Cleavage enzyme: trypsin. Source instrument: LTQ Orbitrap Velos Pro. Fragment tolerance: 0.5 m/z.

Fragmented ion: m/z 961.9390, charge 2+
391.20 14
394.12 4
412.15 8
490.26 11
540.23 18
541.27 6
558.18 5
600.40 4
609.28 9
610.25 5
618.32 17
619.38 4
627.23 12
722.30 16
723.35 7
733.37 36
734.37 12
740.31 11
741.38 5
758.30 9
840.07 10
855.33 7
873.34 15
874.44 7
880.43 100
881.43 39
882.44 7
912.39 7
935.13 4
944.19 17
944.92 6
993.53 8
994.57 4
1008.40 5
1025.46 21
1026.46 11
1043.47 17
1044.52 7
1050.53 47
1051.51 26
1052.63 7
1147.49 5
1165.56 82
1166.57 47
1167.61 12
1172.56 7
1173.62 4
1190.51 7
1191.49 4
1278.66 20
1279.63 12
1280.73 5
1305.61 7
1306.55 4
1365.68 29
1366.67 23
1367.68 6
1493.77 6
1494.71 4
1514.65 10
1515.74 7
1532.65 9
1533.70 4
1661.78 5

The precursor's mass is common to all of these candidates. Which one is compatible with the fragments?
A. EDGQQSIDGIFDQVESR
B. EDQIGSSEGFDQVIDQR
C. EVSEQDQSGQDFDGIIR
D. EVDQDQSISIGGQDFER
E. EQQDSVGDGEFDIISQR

Answer: A
Match counts for b and y ions: 20 for A, 5 for B, 2 for C, 2 for D and 2 for E.

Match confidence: secure
Annotation: y3 = 391.20, b4-H2O = 412.15, y4 = 490.26, b5-H2O = 540.23, b5 = 558.18, y5-H2O = 600.40, y5 = 618.32, y5+i = 619.38, b6-H2O = 627.23, y6 = 733.37, y6+i = 734.37, b7-H2O = 740.31, b7 = 758.30, y15²⁺ = 840.07, b8-H2O = 855.33, b8 = 873.34, b8+i = 874.44, y7 = 880.43, y7+i = 881.43, b9-H2O = 912.39, y8 = 993.53, y8+i = 994.57, b10-H2O = 1025.46, b10 = 1043.47, b10+i = 1044.52, y9 = 1050.53, y9+i = 1051.51, y10-H2O = 1147.49, y10 = 1165.56, y10+i = 1166.57, b11-H2O = 1172.56, b11 = 1190.51, b11+i = 1191.49, y11 = 1278.66, y11+i = 1279.63, b12 = 1305.61, b12+i = 1306.55, y12 = 1365.68, y12+i = 1366.67, y13 = 1493.77, y13+i = 1494.71, b14-H2O = 1514.65, b14 = 1532.65, b14+i = 1533.70